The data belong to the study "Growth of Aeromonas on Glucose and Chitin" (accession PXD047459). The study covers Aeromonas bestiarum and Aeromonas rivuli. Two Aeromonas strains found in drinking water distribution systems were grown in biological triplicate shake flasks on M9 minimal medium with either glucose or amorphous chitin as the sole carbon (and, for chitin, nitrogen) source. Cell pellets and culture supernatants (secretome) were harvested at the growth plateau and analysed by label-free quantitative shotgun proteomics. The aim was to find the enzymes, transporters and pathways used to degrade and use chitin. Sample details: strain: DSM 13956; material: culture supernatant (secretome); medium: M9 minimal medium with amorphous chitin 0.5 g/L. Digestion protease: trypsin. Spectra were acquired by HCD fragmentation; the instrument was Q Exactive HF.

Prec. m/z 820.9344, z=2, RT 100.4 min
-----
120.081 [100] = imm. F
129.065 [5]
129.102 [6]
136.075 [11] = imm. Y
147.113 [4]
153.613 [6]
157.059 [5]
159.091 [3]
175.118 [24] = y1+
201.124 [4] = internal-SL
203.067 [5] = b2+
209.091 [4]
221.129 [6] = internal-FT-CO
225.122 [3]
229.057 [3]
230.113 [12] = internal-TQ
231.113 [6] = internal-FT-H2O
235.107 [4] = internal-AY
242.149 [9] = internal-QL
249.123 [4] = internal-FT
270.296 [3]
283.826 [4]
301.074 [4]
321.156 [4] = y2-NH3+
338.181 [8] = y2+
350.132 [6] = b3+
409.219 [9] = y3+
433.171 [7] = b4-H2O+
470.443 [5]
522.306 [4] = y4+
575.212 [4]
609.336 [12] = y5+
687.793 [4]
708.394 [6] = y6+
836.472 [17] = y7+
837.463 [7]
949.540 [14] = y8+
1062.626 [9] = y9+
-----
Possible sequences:
- SDFTQLIQVSLAYR [secure]
PTMs: none | Monoisotopic mass: 1639.8570 Da | Backbone bonds with an ion: 11 of 13 | Measured neutral mass: 1639.854 Da